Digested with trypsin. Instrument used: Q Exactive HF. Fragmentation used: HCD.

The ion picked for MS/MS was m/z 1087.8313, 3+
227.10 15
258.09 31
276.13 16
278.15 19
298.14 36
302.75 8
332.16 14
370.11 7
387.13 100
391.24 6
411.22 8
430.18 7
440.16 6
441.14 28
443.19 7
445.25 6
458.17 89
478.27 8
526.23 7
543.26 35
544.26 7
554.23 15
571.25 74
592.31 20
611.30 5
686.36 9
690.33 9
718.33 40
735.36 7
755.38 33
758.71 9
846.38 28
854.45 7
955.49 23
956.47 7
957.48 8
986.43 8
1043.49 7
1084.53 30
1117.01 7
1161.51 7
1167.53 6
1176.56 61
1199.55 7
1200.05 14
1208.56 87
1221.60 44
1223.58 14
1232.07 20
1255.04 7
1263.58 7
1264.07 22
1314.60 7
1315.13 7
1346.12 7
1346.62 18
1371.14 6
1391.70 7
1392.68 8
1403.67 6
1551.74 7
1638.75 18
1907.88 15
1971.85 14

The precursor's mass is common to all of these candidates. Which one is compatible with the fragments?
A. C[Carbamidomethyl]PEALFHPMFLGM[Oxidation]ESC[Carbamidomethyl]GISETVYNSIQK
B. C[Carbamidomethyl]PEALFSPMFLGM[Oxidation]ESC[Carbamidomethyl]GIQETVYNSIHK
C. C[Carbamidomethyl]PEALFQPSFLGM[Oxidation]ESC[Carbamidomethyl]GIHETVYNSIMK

C[Carbamidomethyl]PEALFQPSFLGM[Oxidation]ESC[Carbamidomethyl]GIHETVYNSIMK, option C.

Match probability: 99%
Fragment matches:
b3+ 387.13
b4+ 458.17
y21++ 1208.56
b5+ 571.25
y21-CH4SO++ 1176.56
y10+ 1221.60
b6+ 718.33
int(PEA) 298.14
a5+ 543.26
y6+ 755.38
b2+ 258.09
y9+ 1084.53
b7+ 846.38
y8+ 955.49
y22-NH3++ 1264.07
y5+ 592.31
y2+ 278.15
y23++ M+1 1346.62
y14+ 1638.75
int(FQ) 276.13
int(PE) 227.10
y17-CH4SO+ 1907.88
y17+ 1971.85
y21-NH3++ 1200.05
int(PSF) 332.16
a6+ 690.33
int(PEAL) 411.22
y17++ 986.43
y4+ 478.27
y22-H2O++ 1263.58
a4+ 430.18
y21-H2O++ 1199.55
y13+ 1551.74
y7+ 854.45
y12+ 1391.70
y23++ 1346.12
int(PSFL) 445.25
y3+ 391.24
b4-H2O+ 440.16
y10++ 611.30